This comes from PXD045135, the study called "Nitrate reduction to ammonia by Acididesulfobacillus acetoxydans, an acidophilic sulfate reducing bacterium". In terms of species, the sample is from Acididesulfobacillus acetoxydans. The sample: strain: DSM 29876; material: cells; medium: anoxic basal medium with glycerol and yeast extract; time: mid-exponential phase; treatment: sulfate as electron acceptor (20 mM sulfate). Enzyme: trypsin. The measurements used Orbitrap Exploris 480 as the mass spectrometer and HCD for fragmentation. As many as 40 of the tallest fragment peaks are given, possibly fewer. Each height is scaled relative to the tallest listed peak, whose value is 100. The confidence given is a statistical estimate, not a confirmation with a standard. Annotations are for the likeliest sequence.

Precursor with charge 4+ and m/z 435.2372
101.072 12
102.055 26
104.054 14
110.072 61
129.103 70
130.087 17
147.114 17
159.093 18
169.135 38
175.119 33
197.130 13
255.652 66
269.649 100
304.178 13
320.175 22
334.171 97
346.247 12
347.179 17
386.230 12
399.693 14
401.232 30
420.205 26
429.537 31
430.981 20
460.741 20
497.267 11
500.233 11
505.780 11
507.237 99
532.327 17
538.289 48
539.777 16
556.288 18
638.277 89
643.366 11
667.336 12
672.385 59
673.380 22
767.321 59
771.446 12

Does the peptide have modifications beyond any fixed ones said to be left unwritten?
No reportable modification.

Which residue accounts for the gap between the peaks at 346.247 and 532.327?
The distance between the peaks is 186.080, which fits the residue mass of tryptophan (W), 186.079.

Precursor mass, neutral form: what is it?
That works out to 1736.920 Da: (m/z − 1.00728) × 4.

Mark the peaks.
y1 +K 147.114, y3 +AK 346.247, y4 +W 532.327, b5 556.288, b6++ +H 347.179, b8++ +IN 460.741, b10++ +TG 539.777, y1-H2O 129.103, y1-NH3 130.087, y5-NH3 643.366, parent-NH3++++ 430.981, Q immonium 101.072, H immonium 110.072, W immonium 159.093

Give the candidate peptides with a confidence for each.
NRVADHINTGQWAKK
Certainty: firm
Likely co-fragmented peptide: RFPHEMSGGMR/3 at m/z 435.54, with y1 175.119, b2 304.178, b3 401.232, y4 420.205, y5 507.237, b4 538.289, y6 638.277, b5 667.336, y7 767.321